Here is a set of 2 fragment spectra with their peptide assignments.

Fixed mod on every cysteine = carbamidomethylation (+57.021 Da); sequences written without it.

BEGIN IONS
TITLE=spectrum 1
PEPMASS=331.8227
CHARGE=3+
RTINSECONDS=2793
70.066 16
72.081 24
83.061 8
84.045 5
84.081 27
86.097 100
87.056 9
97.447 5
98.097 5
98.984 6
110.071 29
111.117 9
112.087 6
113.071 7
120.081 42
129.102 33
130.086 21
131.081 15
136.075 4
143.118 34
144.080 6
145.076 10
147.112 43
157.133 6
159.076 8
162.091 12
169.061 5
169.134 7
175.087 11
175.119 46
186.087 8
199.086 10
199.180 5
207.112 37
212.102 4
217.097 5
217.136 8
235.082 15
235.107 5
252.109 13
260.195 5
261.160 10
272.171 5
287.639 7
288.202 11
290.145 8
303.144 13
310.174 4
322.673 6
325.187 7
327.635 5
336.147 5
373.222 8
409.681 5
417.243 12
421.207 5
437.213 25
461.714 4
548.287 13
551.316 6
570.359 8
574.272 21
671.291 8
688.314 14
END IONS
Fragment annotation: 175.119 y_1 +R; 290.145 y_2 +D; 437.213 y_3 +F; 574.272 y_4 +H; 287.639 y_4++; 688.314 y_5 +N; 461.714 y_7++ +SF; 159.076 b_2 +AS; 671.291 y_5-NH3; 336.147 y_5-NH3++; 409.681 y_6-NH3++; 131.081 a_2; 87.056 imm(N); 110.071 imm(H); 112.087 imm(R-NH3); 120.081 imm(F)
Peptide: ASFNHFDR (0.99)
Neutral mass: 992.446 Da

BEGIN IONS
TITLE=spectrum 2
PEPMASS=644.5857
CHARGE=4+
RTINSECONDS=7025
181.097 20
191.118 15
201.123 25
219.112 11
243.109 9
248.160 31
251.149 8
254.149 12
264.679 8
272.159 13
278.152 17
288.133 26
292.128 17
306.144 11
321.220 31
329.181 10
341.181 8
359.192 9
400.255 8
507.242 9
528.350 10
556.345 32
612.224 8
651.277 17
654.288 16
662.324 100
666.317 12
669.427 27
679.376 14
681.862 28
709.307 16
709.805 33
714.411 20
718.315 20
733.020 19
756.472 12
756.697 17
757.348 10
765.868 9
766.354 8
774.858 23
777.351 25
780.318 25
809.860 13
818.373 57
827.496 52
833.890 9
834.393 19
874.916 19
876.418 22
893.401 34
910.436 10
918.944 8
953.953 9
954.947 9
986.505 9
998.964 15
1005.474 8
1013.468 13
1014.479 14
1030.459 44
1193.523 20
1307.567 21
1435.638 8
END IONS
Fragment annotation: 248.160 y_2 +TK; 651.277 y_5 +CNE; 780.318 y_6 +E; 893.401 y_7 +L; 1030.459 y_8 +H; 1193.523 y_9 +Y; 1307.567 y_10 +N; 654.288 y_10++; 1435.638 y_11 +Q; 718.315 y_11++; 774.858 y_12++ +I; 818.373 y_13++ +S; 874.916 y_14++ +L; 910.436 y_15++ +A; 953.953 y_16++ +S; 556.345 b_5; 669.427 b_6 +L; 827.496 b_8 +SA; 359.192 y_3-H2O; 709.307 y_11-H2O++; 709.805 y_11-NH3++; 809.860 y_13-NH3++; 528.350 a_5; 201.123 int(LS); 243.109 int(QN); 251.149 int(HL); 254.149 int(LSA-H2O); 272.159 int(LSA); 329.181 int(SIQ)
Peptide: KKDALLSALSIQNYHLECNETK (0.99)
From protein: Spectrin beta chain, non-erythrocytic 1 (Sptbn1, Q62261); Position in protein: 947-968; Neutral mass: 2574.314 Da

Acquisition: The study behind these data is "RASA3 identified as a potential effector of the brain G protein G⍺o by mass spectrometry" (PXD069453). The sample material stems from Mus musculus. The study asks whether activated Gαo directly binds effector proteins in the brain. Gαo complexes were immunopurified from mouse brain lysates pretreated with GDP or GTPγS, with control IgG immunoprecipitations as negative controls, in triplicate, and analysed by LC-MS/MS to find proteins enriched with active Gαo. Whole brain lysate pretreated with GDP or GTPγS; anti-Gαo or control IgG crosslinked-bead IP; short SDS-PAGE gel plug, in-gel trypsin digestion; nanoACQUITY UPLC C18, Q Exactive Plus DDA HCD. Recorded for this sample: material: whole brain lysate immunoprecipitate; treatment: anti-Gαo IP, GDP; dose: 100 µM nucleotide; extract: gel plug in-gel tryptic digest. The enzyme used for digestion was trypsin. The instrument was Q Exactive Plus, and the fragmentation method was HCD.